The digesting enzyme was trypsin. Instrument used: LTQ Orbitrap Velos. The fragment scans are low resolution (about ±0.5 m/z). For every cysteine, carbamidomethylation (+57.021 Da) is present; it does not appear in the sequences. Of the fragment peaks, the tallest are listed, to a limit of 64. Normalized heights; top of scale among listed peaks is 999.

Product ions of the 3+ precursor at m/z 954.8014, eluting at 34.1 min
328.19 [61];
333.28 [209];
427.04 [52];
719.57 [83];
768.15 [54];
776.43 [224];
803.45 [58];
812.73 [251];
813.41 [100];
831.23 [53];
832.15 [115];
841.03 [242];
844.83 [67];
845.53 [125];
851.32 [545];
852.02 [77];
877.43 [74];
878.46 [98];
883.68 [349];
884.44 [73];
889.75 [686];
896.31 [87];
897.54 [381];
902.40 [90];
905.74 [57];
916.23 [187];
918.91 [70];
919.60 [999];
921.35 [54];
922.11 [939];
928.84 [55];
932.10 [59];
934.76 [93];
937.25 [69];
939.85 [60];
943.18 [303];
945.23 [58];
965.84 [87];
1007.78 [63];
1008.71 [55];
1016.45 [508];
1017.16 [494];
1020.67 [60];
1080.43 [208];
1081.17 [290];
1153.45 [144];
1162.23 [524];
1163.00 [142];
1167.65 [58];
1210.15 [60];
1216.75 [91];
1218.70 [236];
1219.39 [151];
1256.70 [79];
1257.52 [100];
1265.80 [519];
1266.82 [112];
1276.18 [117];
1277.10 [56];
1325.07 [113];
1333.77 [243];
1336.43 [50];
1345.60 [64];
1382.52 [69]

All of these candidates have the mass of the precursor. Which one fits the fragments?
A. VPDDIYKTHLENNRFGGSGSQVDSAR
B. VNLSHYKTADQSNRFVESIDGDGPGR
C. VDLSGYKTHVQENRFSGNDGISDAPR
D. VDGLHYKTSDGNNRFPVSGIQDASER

A, peptide VPDDIYKTHLENNRFGGSGSQVDSAR. Ion types: b and y; matched: 20 for A, 6 for B, 4 for C and 4 for D.

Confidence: 0.99
Peaks accounted for: y(3) = 333.28, y(12) = 1167.65, y(14)++ = 719.57, y(15)++ = 776.43, y(16)++ = 841.03, y(17)++ = 897.54, y(18)++ = 965.84, y(19)++ = 1016.45, y(20)++ = 1080.43, y(21)++ = 1162.23, y(22)++ = 1218.70, y(23)++ = 1276.18, y(23)+++ = 851.32, y(24)++ = 1333.77, y(24)+++ = 889.75, b(4) = 427.04, b(7) = 831.23, b(23)++ = 1265.80, b(7)-H2O = 813.41, b(23)-H2O++ = 1256.70, a(7) = 803.45, b(15)++ or y(25)+++ = 922.11, y(24)-NH3++ or y(24)-H2O++ = 1325.07